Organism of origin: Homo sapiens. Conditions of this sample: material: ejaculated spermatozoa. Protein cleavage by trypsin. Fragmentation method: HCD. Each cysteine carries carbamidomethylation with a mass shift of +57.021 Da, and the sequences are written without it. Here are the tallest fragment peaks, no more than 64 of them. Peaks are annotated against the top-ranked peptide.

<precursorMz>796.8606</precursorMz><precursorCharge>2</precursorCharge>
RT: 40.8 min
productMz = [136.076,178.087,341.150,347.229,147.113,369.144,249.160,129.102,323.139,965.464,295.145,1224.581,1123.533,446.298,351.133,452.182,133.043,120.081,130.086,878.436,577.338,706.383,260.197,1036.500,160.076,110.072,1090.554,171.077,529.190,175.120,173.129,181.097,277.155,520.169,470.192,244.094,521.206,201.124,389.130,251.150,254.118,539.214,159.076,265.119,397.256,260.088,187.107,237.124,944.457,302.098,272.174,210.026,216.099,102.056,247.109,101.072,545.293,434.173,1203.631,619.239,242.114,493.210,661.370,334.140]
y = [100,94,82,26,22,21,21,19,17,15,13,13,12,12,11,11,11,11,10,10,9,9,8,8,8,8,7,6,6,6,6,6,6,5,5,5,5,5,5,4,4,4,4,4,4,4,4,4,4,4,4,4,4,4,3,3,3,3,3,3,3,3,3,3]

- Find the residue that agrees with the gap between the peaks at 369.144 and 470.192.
  The gap comes to 101.048. The residue that fits is threonine (T), residue mass 101.048.

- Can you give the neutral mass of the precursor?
  With 1.00728 as the proton mass, (m/z − 1.00728) × 2 = 1591.707 Da.

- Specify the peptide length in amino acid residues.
  14 residues long.

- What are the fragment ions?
  147.113 is y1, 260.197 is y2, 347.229 is y3, 446.298 is y4, 577.338 is y5, 706.383 is y6, 878.436 is y8, 965.464 is y9, 1036.500 is y10, 1123.533 is y11, 1224.581 is y12, 369.144 is b2, 470.192 is b3, 129.102 is y1-18, 130.086 is y1-17, 351.133 is b2-18, 452.182 is b3-18, 539.214 is b4-18, 178.087 is a1, 341.150 is a2, 159.076 is internal SA, 173.129 is internal SL-28, 187.107 is internal VS, 201.124 is internal SL, 216.099 is internal ASG, 237.124 is internal YT-28, 247.109 is internal YT-18, 260.088 is internal SGD, 265.119 is internal YT, 302.098 is internal GDE, 389.130 is internal SGDE, 102.056 is imm. E, 136.076 is imm. Y

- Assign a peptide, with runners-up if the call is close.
  1. (+42.01)-YYTSASGDEMVSLK - 99%

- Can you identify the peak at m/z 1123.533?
  Identity of m/z 1123.533: y11 - the last 11 residues (SASGDEMVSLK), charge 1+.

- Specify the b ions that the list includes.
  b2 and b3.

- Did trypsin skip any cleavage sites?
  No, none.